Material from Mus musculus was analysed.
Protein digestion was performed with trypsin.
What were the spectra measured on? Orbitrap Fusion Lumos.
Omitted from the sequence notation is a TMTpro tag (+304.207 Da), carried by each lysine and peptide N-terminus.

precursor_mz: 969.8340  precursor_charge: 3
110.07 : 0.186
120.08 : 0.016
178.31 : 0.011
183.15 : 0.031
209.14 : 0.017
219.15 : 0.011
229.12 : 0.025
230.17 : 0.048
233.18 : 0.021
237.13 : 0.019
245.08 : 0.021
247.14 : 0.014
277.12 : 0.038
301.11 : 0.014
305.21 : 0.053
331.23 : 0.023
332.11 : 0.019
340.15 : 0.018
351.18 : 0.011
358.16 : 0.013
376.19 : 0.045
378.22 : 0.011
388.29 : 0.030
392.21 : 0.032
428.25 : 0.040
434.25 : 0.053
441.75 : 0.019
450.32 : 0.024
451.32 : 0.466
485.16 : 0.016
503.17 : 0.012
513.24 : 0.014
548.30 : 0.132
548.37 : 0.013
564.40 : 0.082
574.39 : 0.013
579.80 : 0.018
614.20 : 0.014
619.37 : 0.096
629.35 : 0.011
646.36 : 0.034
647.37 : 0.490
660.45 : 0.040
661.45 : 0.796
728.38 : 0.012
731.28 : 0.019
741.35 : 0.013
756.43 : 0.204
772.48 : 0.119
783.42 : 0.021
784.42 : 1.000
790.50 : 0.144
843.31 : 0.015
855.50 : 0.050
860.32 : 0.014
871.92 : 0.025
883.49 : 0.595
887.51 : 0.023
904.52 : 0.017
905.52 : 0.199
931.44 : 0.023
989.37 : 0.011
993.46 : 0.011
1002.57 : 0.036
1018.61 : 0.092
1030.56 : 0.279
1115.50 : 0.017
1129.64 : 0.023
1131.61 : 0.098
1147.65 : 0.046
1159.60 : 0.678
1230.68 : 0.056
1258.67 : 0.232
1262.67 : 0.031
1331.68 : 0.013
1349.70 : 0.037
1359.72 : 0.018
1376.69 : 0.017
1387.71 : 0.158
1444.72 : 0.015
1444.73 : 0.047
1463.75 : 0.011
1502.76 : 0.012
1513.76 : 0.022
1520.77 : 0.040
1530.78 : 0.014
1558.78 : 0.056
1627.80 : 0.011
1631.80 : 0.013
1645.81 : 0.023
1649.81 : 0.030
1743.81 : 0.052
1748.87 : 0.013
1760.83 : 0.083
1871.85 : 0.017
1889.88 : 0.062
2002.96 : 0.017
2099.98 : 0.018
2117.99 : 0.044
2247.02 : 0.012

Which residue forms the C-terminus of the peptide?
K (lysine).

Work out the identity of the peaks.
mz,ion
451.32,y1 +K
564.40,y2 +I
661.45,y3 +P
331.23,y3²⁺
790.50,y4 +E
905.52,y5 +D
1018.61,y6 +L
1147.65,y7 +E
1262.67,y8 +D
1349.70,y9 +S
1463.75,y10 +N
1520.77,y11 +G
1649.81,y12 +E
1748.87,y13 +V
434.25,b1 +E
548.30,b2 +N
647.37,b3 +V
784.42,b4 +H
883.49,b5 +V
1030.56,b6 +F
1159.60,b7 +E
1258.67,b8 +V
1387.71,b9 +E
1444.73,b10 +G
1558.78,b11 +N
1645.81,b12 +S
1760.83,b13 +D
1889.88,b14 +E
2002.96,b15 +L
2117.99,b16 +D
2247.02,b17 +E
772.48,y4-H2O
887.51,y5-H2O
1129.64,y7-H2O
1331.68,y9-H2O
1502.76,y11-H2O
1631.80,y12-H2O
629.35,b3-H2O
1627.80,b12-H2O
1743.81,b13-NH3
871.92,b13-H2O²⁺
1871.85,b14-H2O
993.46,b15-NH3²⁺
2099.98,b16-H2O
1115.50,b17-NH3²⁺
619.37,a3
756.43,a4
855.50,a5
1002.57,a6
1131.61,a7
1230.68,a8
1359.72,a9
1530.78,a11
209.14,int. VH-CO
219.15,int. VF-CO
229.12,int. EV
237.13,int. VH
245.08,int. DE
247.14,int. VF
277.12,int. FE
301.11,int. EGN
332.11,int. SDE
340.15,int. EVE-H2O
351.18,int. NVH
358.16,int. EVE
376.19,int. VFE
513.24,int. HVFE
110.07,Imm-H
120.08,Imm-F
305.21,intact tag

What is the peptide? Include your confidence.
ENVHVFEVEGNSDELDEPIK
Reliability: very strong
Lower-ranked matches: none in contention

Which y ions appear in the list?
y1, y2, y3, y4, y5, y6, y7, y8, y9, y10, y11, y12 and y13.

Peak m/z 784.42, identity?
Ion: b4. m/z: 784.42. Corresponds to the first 4 residues (ENVH), charge 1+.